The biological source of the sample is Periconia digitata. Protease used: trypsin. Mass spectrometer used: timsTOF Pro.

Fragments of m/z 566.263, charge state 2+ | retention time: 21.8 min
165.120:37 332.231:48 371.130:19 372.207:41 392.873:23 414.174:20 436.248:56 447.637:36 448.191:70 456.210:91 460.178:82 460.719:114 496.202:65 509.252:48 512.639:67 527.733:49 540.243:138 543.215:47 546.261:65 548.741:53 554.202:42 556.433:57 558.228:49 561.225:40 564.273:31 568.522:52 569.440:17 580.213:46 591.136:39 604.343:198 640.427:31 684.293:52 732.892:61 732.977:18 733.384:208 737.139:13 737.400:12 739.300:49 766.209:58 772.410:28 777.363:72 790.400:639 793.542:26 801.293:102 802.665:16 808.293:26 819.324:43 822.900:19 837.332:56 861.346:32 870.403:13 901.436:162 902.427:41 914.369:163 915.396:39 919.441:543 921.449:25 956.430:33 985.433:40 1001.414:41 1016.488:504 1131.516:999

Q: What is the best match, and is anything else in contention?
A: DPEGESWIAK
ID confidence: almost certain
Also possible: none in contention

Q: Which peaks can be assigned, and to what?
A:
460.18: internal GESW
604.34: y5
733.38: y6
772.41: y7-H2O
790.40: y7
801.29: b7
901.44: y8-H2O
902.43: y8-NH3
914.37: b8
919.44: y8
985.43: b9
1016.49: y9
1131.52: precursor